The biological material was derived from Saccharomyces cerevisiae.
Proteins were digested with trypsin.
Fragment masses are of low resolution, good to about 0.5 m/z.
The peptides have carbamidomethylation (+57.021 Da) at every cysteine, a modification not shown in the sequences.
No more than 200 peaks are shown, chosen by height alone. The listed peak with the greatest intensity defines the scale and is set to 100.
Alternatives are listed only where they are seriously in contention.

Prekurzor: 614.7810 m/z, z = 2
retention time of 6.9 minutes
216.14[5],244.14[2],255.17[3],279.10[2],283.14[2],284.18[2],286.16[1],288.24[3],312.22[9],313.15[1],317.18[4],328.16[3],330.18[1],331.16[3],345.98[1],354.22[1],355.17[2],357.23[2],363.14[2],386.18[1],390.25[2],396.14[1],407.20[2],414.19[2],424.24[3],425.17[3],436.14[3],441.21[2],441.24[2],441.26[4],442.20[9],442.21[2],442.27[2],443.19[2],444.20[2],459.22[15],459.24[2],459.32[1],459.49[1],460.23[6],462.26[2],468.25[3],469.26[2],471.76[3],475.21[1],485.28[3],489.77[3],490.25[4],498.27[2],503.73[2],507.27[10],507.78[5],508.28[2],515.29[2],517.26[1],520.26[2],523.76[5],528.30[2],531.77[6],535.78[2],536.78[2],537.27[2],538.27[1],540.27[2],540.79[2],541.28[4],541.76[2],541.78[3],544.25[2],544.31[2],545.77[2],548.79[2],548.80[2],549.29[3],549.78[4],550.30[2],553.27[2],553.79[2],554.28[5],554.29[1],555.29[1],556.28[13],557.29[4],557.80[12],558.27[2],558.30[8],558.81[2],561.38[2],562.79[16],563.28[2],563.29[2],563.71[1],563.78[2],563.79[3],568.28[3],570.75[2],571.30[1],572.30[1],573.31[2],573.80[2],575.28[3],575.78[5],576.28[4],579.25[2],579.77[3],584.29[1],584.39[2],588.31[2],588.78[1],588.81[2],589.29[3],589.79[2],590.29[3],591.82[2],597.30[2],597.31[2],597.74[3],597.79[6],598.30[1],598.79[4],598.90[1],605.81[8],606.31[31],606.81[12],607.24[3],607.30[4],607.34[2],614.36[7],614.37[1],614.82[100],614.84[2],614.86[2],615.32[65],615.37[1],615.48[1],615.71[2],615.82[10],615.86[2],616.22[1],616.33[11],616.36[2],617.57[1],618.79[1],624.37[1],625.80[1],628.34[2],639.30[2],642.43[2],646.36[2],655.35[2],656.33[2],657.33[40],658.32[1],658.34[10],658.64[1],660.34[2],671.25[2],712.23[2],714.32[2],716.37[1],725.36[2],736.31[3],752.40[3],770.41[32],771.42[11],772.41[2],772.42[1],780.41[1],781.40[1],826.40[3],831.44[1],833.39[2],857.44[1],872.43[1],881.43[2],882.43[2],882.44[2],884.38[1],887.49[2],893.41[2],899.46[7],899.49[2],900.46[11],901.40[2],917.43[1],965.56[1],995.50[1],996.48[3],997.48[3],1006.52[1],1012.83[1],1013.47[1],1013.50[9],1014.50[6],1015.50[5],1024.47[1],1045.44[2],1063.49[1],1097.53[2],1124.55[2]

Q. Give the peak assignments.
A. b2 at 216.14; y2 at 312.22; b3 at 330.18; y3 at 441.26; b4-17 at 442.20; b4 at 459.22; y8(2+) at 507.27; b5-18 at 554.28; y4 at 556.28; y4 iso1 at 557.29; y9(2+) at 557.80; prec-18(2+) at 605.81; y5-18 at 639.30; b6-18 at 655.35; b6-17 at 656.33; y5 at 657.33; y5 iso1 at 658.32; y6-18 at 752.40; y6 at 770.41; y6 iso1 at 771.42; y7-18 at 881.43; y7 at 899.46; b8-17 at 900.46; b8-17 iso1 at 901.40; b8 at 917.43; y8-18 at 995.50; y8 at 1013.50; y8 iso1 at 1014.50

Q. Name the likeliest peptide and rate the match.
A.
#1 NTNELTDEHR (99%)

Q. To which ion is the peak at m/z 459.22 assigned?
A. It is b4 at m/z 459.22: the first 4 residues (NTNE), charge 1+.